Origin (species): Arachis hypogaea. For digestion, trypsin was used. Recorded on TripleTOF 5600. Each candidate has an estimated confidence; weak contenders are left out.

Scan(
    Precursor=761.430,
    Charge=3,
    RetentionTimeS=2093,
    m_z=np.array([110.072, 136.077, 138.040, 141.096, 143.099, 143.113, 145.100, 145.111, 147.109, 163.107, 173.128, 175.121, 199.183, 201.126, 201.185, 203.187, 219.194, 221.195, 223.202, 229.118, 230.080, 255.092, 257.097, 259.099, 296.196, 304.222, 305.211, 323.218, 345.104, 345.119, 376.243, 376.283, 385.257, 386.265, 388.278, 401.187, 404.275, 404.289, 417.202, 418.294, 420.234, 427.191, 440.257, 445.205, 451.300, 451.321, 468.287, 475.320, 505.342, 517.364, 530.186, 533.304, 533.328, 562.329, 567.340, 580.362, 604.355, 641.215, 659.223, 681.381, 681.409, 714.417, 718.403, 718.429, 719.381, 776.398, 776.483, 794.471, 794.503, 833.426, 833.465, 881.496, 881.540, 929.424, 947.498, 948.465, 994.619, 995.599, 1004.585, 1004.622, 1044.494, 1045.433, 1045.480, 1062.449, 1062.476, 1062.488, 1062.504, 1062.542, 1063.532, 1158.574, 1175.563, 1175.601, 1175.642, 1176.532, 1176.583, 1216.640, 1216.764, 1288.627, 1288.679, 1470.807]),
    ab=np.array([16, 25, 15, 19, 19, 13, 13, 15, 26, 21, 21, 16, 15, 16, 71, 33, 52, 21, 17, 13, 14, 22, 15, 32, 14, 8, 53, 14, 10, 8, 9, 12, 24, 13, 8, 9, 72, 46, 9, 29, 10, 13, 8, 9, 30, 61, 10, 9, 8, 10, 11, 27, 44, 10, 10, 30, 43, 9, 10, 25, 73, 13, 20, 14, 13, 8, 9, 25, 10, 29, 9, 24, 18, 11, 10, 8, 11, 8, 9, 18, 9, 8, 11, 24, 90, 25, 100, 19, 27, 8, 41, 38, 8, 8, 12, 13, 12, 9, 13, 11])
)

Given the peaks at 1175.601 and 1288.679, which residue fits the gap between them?
Spacing 113.078 -> leucine or isoleucine (L/I), residue mass 113.084.

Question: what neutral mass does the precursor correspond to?
Neutral mass: 2281.268 Da; formula: (m/z − 1.00728) × 3.

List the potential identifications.
- [+304.2054]-VEANDNDLLLSITEK[+304.2054] (prob. 0.99)

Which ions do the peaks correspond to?
tag ion 305.211 | int DND 345.104 | a1 376.283 | b1 404.275 | y1 451.321 | b2 533.328 | y2 580.362 | b3 604.355 | y3 681.409 | b4 718.403 | y4-H2O 776.483 | y4 794.503 | b5 833.426 | y5 881.540 | y6 994.619 | b7-H2O 1044.494 | b7-NH3 1045.480 | b7 1062.504 | b8-NH3 1158.574 | b8 1175.601 | b9 1288.679

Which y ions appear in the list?
y1, y2, y3, y4, y5 and y6.

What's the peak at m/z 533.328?
The signal at m/z 533.328 corresponds to b2, namely the first 2 residues (VE), charge 1+.

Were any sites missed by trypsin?
None were missed.

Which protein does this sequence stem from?
Beta-adaptin-like protein (Ahy_A10g048123, A0A445B4A4), residues 665 to 679; the same sequence is also encoded elsewhere (other genes: 1).